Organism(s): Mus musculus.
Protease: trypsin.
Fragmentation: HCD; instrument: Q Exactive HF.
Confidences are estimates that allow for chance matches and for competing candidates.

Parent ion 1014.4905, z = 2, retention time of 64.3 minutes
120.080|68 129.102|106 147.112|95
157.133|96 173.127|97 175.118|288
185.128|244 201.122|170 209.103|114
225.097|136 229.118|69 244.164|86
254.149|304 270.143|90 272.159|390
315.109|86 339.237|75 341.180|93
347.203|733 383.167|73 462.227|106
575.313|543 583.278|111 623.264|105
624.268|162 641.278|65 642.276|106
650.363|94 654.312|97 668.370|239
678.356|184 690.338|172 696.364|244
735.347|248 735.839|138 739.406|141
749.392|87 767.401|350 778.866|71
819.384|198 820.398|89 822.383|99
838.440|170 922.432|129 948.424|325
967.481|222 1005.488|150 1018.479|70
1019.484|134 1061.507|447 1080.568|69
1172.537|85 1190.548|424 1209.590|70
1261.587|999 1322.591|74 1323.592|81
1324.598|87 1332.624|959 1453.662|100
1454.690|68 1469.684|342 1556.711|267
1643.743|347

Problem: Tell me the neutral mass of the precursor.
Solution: 2026.966 Da, where the mass equals 2 times (m/z − 1.00728).

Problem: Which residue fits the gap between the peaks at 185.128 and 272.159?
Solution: The spacing comes out at 87.031. That corresponds to serine (S), residue mass 87.032.

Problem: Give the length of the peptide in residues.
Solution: A total of 19 residues.

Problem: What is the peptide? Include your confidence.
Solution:
* LASLSSHAAELEEDLDTAR (99%)

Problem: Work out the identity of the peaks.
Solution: 157.133 a(2) | 173.127 int SL-28 | 175.118 y(1) | 185.128 b(2) | 201.122 int SL | 209.103 int HA | 225.097 int SH | 229.118 int DL | 244.164 a(3) | 254.149 b(3)-18 | 272.159 b(3) | 347.203 y(3) | 383.167 int SSHA | 462.227 y(4) | 575.313 y(5) | 668.370 a(7) | 678.356 b(7)-18 | 690.338 y(6) | 696.364 b(7) | 735.347 y(13)^2 | 739.406 a(8) | 749.392 b(8)-18 | 767.401 b(8) | 778.866 y(14)^2 | 819.384 y(7) | 822.383 y(15)^2 | 838.440 b(9) | 922.432 y(17)^2 | 948.424 y(8) | 967.481 b(10) | 1005.488 precursor-18^2 | 1061.507 y(9) | 1080.568 b(11) | 1172.537 y(10)-18 | 1190.548 y(10) | 1261.587 y(11) | 1332.624 y(12) | 1469.684 y(13) | 1556.711 y(14) | 1643.743 y(15)

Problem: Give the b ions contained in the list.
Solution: b2, b3, b7, b8, b9, b10 and b11.

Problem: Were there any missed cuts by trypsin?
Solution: No missed sites.